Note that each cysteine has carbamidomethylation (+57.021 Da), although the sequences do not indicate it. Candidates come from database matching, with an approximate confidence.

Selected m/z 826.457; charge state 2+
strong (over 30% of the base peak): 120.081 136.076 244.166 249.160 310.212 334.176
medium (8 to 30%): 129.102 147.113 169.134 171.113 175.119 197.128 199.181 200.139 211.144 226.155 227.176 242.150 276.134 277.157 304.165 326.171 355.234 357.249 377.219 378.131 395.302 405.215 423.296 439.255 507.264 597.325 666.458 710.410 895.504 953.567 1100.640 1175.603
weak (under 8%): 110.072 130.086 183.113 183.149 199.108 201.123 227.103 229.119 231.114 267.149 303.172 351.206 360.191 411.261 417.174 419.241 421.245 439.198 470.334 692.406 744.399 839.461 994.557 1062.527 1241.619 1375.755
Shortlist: {"YIGAFFGTEPVLIPK": "99%"}
Explained intensity: 76%
Measured neutral mass: 1650.899 Da
Residues whose order the peaks leave open: Y1-I2, G7-E9, P10-V11
Matched peaks: immonium F (120.081), y1-H2O (129.102), y1-NH3 (130.086), immonium Y (136.076), y1 (147.113), int(PV-CO) (169.134), int(IG) (171.113), int(IP-CO) (183.149), int(PV) (197.128), int(EP-CO) (199.108), int(LI-CO) (199.181), int(IP) (211.144), y2-H2O (226.155), int(EP) (227.103), int(LI) (227.176), int(IGA) (242.150), y2 (244.166), a2 (249.160), int(GAF) (276.134), b2 (277.157), int(PVL) (310.212), int(EPV) (326.171), b3 (334.176), y3 (357.249), a4 (377.219), b4 (405.215), int(PVLI) (423.296), int(EPVL) (439.255), y4 (470.334), y6 (666.458), y9 (953.567), y10 (1100.640), y13 (1375.755)

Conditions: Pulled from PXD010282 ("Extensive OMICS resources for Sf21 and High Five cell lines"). Species listed for the study: Spodoptera frugiperda and Trichoplusia ni. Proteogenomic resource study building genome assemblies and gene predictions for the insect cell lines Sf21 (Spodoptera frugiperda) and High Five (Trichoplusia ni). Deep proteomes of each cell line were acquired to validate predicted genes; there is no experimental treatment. Protein cleavage by trypsin. Note that fragments of known charge are reported as if singly charged.